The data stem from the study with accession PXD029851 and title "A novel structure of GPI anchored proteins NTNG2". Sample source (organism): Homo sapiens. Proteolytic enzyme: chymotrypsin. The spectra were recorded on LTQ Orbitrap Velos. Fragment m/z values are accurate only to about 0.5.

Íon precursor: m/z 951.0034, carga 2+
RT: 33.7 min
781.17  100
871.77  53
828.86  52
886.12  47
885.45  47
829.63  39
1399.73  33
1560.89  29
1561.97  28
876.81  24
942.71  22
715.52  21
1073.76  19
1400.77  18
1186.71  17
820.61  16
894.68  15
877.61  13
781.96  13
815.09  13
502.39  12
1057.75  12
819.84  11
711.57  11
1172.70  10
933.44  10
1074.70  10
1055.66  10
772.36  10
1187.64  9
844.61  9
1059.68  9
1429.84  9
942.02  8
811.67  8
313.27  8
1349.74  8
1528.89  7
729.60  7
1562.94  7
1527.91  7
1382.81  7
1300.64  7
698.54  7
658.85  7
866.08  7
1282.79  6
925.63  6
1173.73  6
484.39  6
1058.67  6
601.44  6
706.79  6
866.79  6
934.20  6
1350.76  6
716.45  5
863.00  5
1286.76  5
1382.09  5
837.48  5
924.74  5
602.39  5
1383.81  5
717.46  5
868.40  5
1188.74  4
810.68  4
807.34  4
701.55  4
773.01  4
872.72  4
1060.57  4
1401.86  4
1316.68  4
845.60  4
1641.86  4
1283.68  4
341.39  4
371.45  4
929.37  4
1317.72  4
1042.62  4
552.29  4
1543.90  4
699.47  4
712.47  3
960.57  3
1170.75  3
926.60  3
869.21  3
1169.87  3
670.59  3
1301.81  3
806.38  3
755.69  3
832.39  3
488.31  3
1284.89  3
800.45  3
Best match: IGGLPNYLNDDQVKELL
Posterior probability: 99%
Chemical formula: C85H137N21O28; Monoisotopic mass: 1899.9942 Da; Error: -1.0 ppm; Stretches of unproven order: G2-L4, P5-N6, N9-D10, E15-L17
Marked peaks: 502.39: y4; 601.44: y5; 729.60: y6; 844.61: y7; 1073.76: y9; 1186.71: y10; 1349.74: y11; 1560.89: y13; 781.17: y13^2; 894.68: y16^2; 341.39: b4; 715.52: b7; 1057.75: b10; 1172.70: b11; 1300.64: b12; 1399.73: b13; 1527.91: b14; 484.39: y4-H2O; 711.57: y6-H2O; 1055.66: y9-H2O; 1543.90: y13-NH3; 698.54: b7-NH3; 810.68: b8-H2O; 811.67: b8-NH3; 924.74: b9-H2O; 925.63: b9-NH3; 1282.79: b12-H2O; 1382.81: b13-NH3; 313.27: a4; 885.45: b16^2 or y16-H2O^2; 942.02: prec-H2O^2; 699.47: b7-NH3+i; 716.45: b7+i; 845.60: y7+i; 926.60: b9-NH3+i; 1058.67: b10+i; 1074.70: y9+i; 1173.73: b11+i; 1187.64: y10+i; 1301.81: b12+i; 1350.76: y11+i; 1383.81: b13-NH3+i; 1400.77: b13+i; 1528.89: b14+i; 1561.97: y13+i